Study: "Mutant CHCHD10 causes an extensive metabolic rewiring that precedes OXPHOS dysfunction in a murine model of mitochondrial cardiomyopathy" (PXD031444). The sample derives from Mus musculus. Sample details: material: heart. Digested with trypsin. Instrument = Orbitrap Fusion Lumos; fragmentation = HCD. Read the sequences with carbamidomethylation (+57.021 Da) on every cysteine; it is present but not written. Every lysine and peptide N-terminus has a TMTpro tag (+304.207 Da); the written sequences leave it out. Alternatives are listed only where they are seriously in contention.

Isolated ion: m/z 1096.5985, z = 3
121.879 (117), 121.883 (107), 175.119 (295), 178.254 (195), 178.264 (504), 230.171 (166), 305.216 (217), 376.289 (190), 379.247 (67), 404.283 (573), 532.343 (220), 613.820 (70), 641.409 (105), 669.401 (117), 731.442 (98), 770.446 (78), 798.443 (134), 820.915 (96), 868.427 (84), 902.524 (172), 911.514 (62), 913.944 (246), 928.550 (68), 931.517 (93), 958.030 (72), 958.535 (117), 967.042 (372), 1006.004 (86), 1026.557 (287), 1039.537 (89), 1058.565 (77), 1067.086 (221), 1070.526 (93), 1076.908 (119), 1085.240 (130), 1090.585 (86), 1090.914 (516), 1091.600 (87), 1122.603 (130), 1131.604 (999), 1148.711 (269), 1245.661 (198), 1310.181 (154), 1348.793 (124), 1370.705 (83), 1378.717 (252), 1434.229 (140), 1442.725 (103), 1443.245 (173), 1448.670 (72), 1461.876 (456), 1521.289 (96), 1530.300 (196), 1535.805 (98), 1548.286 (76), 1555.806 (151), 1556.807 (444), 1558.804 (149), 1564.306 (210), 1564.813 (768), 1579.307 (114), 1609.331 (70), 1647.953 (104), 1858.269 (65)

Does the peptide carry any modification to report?
No reportable modification.

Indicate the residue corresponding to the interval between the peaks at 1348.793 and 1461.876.
The difference is 113.083, which corresponds to leucine or isoleucine (L/I), residue mass 113.084.

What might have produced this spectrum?
VQHELDEAEERADIAESQVNKLR - 90%

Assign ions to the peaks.
175.12 y1, 305.22 whole tag, 376.29 a1, 404.28 b1, 532.34 b2, 613.82 b8^2, 641.41 a3, 669.40 b3, 731.44 y10^2, 770.45 a4, 798.44 b4, 820.92 b11^2, 902.52 y13^2, 913.94 b13^2, 958.03 y14-18^2, 958.54 y14-17^2, 967.04 y14^2, 1006.00 b15^2, 1026.56 b6, 1058.57 y16-17^2, 1067.09 y16^2, 1070.53 b16^2, 1090.59 prec-18^3, 1090.91 prec-17^3, 1122.60 y17-18^2, 1131.60 y17^2, 1148.71 y7, 1245.66 y19^2, 1310.18 y20^2, 1348.79 y9, 1378.72 y21^2, 1434.23 y22-17^2, 1461.88 y10, 1647.95 y12

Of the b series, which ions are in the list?
b1, b2, b3, b4, b6, b8, b11, b13, b15 and b16.

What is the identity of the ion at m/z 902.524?
It is y13^2 at m/z 902.524: the last 13 residues (RADIAESQVNKLR), charge 2+.

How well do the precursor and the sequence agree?
From the calculated m/z, 1096.5874, an error of +10.2 ppm follows.